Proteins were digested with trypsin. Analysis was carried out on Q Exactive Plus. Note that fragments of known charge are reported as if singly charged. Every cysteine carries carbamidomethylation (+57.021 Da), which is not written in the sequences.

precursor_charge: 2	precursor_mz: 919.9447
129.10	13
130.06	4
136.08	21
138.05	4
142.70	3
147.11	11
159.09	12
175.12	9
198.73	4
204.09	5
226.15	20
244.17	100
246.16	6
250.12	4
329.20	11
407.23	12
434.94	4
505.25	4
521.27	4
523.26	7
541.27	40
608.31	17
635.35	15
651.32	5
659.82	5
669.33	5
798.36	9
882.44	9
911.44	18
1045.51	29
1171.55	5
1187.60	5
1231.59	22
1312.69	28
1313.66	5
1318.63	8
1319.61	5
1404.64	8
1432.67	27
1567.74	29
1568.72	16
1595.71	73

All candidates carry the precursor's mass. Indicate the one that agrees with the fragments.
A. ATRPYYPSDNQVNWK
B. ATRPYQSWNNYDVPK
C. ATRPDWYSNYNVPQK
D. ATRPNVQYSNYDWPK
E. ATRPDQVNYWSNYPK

Answer: E
Ion types: b and y; matched: 2 for A, 5 for B, 3 for C, 5 for D and 17 for E.

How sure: high
Peak identities:
y1-18	129.10
immonium Y	136.08
y1	147.11
immonium W	159.09
y2-18	226.15
y2	244.17
b3	329.20
y3	407.23
QVNY internal	505.25
y4	521.27
b9(2+)	523.26
b5	541.27
y5	608.31
b6-18	651.32
b11(2+)	659.82
b6	669.33
b13(2+)	798.36
b8	882.44
parent-17(2+)	911.44
b9	1045.51
b10	1231.59
b11	1318.63
b11 M+1	1319.61
b12	1432.67
a13	1567.74
b13	1595.71